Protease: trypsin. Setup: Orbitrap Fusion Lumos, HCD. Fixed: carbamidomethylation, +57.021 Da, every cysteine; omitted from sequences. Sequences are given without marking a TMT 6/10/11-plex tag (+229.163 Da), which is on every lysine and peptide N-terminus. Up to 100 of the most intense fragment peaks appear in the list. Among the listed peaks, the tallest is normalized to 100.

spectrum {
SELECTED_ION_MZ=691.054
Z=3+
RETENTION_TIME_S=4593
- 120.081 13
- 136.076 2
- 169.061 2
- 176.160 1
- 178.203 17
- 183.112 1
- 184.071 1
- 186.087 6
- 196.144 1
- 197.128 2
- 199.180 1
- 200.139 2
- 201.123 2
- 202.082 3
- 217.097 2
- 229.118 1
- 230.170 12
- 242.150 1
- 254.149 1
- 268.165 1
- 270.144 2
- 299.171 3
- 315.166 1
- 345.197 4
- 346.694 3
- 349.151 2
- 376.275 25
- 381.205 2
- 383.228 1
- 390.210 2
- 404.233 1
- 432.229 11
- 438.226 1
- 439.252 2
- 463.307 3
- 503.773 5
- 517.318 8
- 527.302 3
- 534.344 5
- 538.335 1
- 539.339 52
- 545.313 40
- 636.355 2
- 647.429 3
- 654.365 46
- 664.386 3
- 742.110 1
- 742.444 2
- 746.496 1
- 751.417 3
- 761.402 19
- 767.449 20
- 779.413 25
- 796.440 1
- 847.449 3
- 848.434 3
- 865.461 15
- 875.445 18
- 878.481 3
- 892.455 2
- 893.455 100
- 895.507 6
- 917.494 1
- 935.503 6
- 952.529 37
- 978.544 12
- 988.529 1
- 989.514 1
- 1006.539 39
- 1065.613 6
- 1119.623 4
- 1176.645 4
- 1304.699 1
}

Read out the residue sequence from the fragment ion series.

Precursor neutral mass is 2070.140 Da (m/z 691.054, charge state 3+).

y ions, from the C-terminus, starting at water plus a proton (19.018):
y1 376.275: +357.257 = K(+229.16)
y2 539.339: +163.064 = Y
y3 654.365: +115.026 = D
y4 767.449: +113.084 = L/I
y5 895.507: +128.058 = Q
y6 952.529: +57.022 = G
y7 1065.613: +113.084 = L/I
Between the last y ion and the whole peptide (MH+): 1005.53 = a gap of unknown composition

With a proton (1.007) as the starting point, the b ladder from the N-terminus reads:
b1 345.197: +344.190 = D with the terminal +229.16
b2 432.229: +87.032 = S
b3 545.313: +113.084 = L/I
b5 779.413: +234.100 = a gap that could be A + Y, or F + S, or H + P
b6 893.455: +114.042 = N
b7 1006.539: +113.084 = L/I
b8 1119.623: +113.084 = L/I
b9 1176.645: +57.022 = G
b10 1304.699: +128.054 = Q

These steps get as far as DSL[234.100]NLLGQLDYK, leaving the gaps open. Any L could be I.

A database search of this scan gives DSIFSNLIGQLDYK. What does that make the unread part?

Gap 234.100 -> FS (234.100)
The peptide's calculated mass is 2070.140 Da.

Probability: 99%
Ion assignments:
- imm F, 120.081
- imm Y, 136.076
- internal-SI-H2O, 183.112
- internal-SN-H2O, 184.071
- internal-GQ, 186.087
- internal-SI, 201.123
- internal-SN, 202.082
- internal-LD, 229.118
- cleaved tag, 230.170
- internal-QL, 242.150
- internal-IGQ, 299.171
- internal-SNL, 315.166
- b1, 345.197
- internal-FSN, 349.151
- y1, 376.275
- a2, 404.233
- b2, 432.229
- y5-H2O²⁺, 439.252
- a3, 517.318
- b3-H2O, 527.302
- y2, 539.339
- b3, 545.313
- y3-H2O, 636.355
- y3, 654.365
- a5, 751.417
- b5-H2O, 761.402
- y4, 767.449
- b5, 779.413
- a6, 865.461
- b6-H2O, 875.445
- y5-NH3, 878.481
- b6, 893.455
- y5, 895.507
- y6-NH3, 935.503
- y6, 952.529
- a7, 978.544
- b7-H2O, 988.529
- b7-NH3, 989.514
- b7, 1006.539
- y7, 1065.613
- b8, 1119.623
- b9, 1176.645
- b10, 1304.699